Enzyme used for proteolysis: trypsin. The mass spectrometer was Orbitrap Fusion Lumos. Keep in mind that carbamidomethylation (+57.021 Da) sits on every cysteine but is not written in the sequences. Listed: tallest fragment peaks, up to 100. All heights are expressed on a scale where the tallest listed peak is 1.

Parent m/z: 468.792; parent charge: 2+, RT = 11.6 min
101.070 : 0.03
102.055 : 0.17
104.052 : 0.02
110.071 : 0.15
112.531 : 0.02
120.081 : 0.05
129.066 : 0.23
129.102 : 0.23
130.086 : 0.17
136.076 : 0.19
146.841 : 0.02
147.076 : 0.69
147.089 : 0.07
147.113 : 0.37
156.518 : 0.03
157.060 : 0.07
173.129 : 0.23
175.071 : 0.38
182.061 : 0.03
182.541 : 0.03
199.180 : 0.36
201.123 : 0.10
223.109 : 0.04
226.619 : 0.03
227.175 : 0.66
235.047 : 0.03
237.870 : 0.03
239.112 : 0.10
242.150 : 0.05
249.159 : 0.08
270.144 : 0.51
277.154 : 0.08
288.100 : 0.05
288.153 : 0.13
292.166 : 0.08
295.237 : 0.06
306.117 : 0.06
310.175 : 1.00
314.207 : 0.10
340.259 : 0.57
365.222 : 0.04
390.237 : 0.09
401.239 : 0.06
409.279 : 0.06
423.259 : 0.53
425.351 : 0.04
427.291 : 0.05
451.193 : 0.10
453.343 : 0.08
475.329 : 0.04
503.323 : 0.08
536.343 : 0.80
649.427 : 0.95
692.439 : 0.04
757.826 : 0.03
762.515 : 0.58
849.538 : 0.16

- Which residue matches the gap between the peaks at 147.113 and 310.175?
  Peak-to-peak difference 163.062; matches tyrosine (Y), residue mass 163.063.

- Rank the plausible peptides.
  SSLLLLYK (prob. 99%)

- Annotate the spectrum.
  y1-H2O (129.102); y1-NH3 (130.086); Y immonium (136.076); a2 (147.076); y1 (147.113); b2-H2O (157.060); internal SL-CO (173.129); b2 (175.071); internal LL-CO (199.180); internal SL (201.123); internal LL (227.175); internal LY-CO (249.159); b3-H2O (270.144); internal LY (277.154); b3 (288.153); y2-H2O (292.166); y2 (310.175); internal SLL (314.207); internal LLL (340.259); internal LLY (390.237); b4 (401.239); y3 (423.259); internal SLLL (427.291); internal LLLL (453.343); internal LLLY (503.323); y4 (536.343); y5 (649.427); y6 (762.515); y7 (849.538)

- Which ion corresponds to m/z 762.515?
  The ion y6 gives the peak at m/z 762.515; it corresponds to the last 6 residues (LLLLYK), charge 1+.

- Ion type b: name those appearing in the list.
  b2, b3 and b4.